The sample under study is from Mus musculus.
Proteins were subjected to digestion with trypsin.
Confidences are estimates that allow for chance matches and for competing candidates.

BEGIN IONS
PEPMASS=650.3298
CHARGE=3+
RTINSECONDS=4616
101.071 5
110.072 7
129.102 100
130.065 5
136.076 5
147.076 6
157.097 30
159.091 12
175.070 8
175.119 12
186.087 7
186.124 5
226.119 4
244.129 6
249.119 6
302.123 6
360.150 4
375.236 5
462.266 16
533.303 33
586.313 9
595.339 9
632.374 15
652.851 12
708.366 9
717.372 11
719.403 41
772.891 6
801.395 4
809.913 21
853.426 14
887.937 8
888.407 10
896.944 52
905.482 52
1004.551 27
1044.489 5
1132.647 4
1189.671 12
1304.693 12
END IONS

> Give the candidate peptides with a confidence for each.
GVSSGQEN[+0.9840]GKVWSVASTVR
Assignment confidence: firm

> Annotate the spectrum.
101.071 (imm. Q), 129.102 (a2), 147.076 (int SS-CO), 157.097 (b2), 159.091 (imm. W), 175.070 (int SS), 175.119 (y1), 186.087 (int GQ), 186.124 (int GK), 226.119 (b3-H2O), 244.129 (b3), 360.150 (int SSGQ), 375.236 (y3), 462.266 (y4), 533.303 (y5), 595.339 (y11++), 632.374 (y6), 652.851 (y12++), 708.366 (y13-H2O++), 717.372 (y13++), 719.403 (y7), 772.891 (y14-NH3++), 801.395 (y15-NH3++), 809.913 (y15++), 853.426 (y16++), 887.937 (b18++), 896.944 (y17++), 905.482 (y8), 1004.551 (y9), 1044.489 (b11), 1132.647 (y10), 1189.671 (y11), 1304.693 (y12)

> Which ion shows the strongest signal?
Peak m/z 129.102 -> a2: the first 2 residues (GV), charge 1+, minus CO.

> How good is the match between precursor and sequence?
The calculated m/z comes out at 650.3289, for an error of +1.3 ppm.